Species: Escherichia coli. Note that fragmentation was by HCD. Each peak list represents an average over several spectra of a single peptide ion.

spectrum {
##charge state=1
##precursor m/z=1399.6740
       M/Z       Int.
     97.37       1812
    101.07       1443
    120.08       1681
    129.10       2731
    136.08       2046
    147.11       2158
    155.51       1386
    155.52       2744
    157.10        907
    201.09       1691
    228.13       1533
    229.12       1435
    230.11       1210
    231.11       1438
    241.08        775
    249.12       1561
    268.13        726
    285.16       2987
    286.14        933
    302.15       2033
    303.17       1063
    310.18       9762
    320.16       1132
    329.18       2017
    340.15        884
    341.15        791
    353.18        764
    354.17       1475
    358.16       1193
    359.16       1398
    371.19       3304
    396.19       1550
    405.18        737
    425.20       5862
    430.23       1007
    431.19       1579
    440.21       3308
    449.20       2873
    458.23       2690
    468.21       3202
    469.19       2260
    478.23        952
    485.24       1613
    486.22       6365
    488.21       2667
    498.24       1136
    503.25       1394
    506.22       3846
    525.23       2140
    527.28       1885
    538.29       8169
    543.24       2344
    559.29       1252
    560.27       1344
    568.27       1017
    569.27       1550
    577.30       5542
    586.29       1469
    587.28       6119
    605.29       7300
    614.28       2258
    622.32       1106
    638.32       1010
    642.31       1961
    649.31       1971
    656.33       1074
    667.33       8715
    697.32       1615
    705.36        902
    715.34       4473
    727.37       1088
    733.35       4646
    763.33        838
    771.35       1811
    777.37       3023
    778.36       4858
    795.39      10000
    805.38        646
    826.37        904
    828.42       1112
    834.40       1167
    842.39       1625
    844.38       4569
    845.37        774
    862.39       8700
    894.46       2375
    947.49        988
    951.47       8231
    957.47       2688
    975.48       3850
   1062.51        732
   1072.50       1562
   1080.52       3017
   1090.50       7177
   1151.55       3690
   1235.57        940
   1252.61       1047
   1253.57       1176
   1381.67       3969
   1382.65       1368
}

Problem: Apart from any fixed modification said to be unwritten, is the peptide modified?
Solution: None.

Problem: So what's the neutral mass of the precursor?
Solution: 1398.667 Da, calculated as (m/z − 1.00728) × 1.

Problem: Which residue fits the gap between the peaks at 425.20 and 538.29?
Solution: The gap amounts to 113.09; the matching residue is leucine or isoleucine (L/I) at residue mass 113.08.

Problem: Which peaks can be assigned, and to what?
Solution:
  147.11 y1 +K
  310.18 y2 +Y
  425.20 y3 +D
  538.29 y4 +I
  667.33 y5 +E
  795.39 y6 +Q
  894.46 y7 +V
  951.47 y8 +G
  1080.52 y9 +E
  1151.55 y10 +A
  1252.61 y11 +T
  249.12 b2 +FT
  320.16 b3 +A
  449.20 b4 +E
  506.22 b5 +G
  605.29 b6 +V
  733.35 b7 +Q
  862.39 b8 +E
  975.48 b9 +I
  1090.50 b10 +D
  1253.57 b11 +Y
  129.10 y1-18
  777.37 y6-18
  778.36 y6-17
  1062.51 y9-18
  587.28 b6-18
  715.34 b7-18
  844.38 b8-18
  845.37 b8-17
  957.47 b9-18
  1072.50 b10-18
  1235.57 b11-18
  478.23 a5
  577.30 a6
  705.36 a7
  834.40 a8
  947.49 a9
  1381.67 parent-18
  1382.65 parent-17
  157.10 internal GV
  201.09 internal AE
  228.13 internal VQ
  229.12 internal ID
  268.13 internal EGV-18
  285.16 internal GVQ
  286.14 internal EGV
  340.15 internal EID-18
  353.18 internal QEI-18
  358.16 internal EID
  359.16 internal TAEG
  371.19 internal QEI
  486.22 internal QEID
  101.07 imm Q
  120.08 imm F
  136.08 imm Y

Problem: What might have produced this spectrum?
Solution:
* FTAEGVQEIDYK (99%)